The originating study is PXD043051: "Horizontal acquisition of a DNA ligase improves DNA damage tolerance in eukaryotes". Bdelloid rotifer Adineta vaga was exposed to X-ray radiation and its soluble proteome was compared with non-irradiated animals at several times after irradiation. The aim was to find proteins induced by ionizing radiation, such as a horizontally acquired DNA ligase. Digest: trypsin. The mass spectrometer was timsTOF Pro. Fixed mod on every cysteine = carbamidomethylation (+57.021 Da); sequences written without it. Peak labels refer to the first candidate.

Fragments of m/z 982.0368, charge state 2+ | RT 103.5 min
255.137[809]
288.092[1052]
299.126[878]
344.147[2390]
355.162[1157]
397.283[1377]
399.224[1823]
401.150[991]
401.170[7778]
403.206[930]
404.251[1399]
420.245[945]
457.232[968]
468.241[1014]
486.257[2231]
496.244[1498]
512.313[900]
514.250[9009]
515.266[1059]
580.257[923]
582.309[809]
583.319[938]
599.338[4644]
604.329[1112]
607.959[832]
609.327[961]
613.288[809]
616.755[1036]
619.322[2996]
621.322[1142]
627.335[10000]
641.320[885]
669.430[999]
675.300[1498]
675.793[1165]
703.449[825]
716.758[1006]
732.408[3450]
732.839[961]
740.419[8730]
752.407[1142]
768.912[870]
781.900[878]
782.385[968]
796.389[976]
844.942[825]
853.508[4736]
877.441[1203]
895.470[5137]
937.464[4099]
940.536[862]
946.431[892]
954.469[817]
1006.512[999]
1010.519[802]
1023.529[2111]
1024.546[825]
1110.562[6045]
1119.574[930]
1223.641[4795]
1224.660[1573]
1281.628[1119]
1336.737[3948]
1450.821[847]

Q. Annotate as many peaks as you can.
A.
| m/z | ion |
|---|---|
| 619.322 | y5 |
| 732.408 | y6 |
| 895.470 | y7 |
| 1023.529 | y8 |
| 1110.562 | y9 |
| 1223.641 | y10 |
| 1336.737 | y11 |
| 344.147 | b3 |
| 401.170 | b4 |
| 514.250 | b5 |
| 627.335 | b6 |
| 740.419 | b7 |
| 853.508 | b8 |
| 940.536 | b9 |
| 1006.512 | y8-NH3 |
| 496.244 | b5-H2O |
| 609.327 | b6-H2O |
| 486.257 | a5 |
| 599.338 | a6 |
| 397.283 | internal-IGII |
| 399.224 | internal-DIGI |

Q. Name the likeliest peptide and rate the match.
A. DDIGIILISQYIAEMIR
Chance of being right: 99%

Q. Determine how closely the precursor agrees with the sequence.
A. Calc. m/z 982.0321, error +4.8 ppm.

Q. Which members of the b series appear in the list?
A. b3, b4, b5, b6, b7, b8 and b9.

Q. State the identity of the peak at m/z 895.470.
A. m/z: 895.470 | Ion: y7 | Description: the last 7 residues (YIAEMIR), charge 1+